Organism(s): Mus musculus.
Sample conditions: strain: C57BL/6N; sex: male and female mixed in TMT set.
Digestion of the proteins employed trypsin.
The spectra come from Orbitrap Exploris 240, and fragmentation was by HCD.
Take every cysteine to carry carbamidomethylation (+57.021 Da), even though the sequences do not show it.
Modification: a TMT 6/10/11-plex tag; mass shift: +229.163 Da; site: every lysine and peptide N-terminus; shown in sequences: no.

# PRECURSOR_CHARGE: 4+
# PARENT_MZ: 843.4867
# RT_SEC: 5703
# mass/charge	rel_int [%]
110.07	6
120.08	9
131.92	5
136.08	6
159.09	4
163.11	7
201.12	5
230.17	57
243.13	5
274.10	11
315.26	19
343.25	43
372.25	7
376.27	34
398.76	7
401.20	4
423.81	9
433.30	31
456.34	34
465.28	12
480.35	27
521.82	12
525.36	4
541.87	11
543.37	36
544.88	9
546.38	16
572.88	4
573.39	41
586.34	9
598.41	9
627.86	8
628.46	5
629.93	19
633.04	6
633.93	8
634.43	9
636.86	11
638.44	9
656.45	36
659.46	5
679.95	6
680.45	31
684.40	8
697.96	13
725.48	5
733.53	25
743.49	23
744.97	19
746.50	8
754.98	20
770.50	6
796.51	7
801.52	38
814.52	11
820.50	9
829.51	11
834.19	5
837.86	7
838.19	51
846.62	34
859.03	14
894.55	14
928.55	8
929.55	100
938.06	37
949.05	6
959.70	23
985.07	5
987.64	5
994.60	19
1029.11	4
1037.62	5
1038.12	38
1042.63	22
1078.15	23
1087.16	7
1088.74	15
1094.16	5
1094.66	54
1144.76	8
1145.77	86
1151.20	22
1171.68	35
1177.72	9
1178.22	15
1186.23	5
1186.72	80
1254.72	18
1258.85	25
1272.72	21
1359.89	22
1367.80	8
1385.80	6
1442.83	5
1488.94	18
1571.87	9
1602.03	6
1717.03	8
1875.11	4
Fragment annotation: 376.27 is y1, 433.30 is y2, 546.38 is y3, 659.46 is y4, 746.50 is y5, 541.87 is b6++, 598.41 is b7++, 633.93 is b8++, 697.96 is b9++, 754.98 is b10++, 820.50 is b11++, 949.05 is b13++, 230.17 is whole tag, 634.43 is b8++ isotope
Putative peptide: KLPLTALAQNMQEASAQLEESLLGK
Estimated probability: 85%
Also possible: something else, probability 15%
PTMs: only the fixed ones
Elemental formula: C140[13C]12H259N34[15N]3O45S
Calculated mass: 3369.9150 Da
Mass error: +0.8 ppm
Matched intensity: 13%
Backbone bonds with an ion: 12 of 24
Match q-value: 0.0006
Source protein: Rho GTPase-activating protein 17 (Arhgap17, Q3UIA2)
Protein positions: 68-92
Organism: Mus musculus
Likely also present: ILSISADIETIGEILKK (3+), giving 456.34 is b2, 543.37 is b3, 656.45 is b4, 733.53 is y2, 743.49 is b5, 814.52 is b6, 846.62 is y3, 929.55 is b7, 959.70 is y4, 1042.63 is b8, 1088.74 is y5, 1145.77 is y6, 1171.68 is b9, 1258.85 is y7, 1272.72 is b10, 1359.89 is y8, 1385.80 is b11, 1442.83 is b12, 1488.94 is y9, 1571.87 is b13, 1602.03 is y10, 1875.11 is y13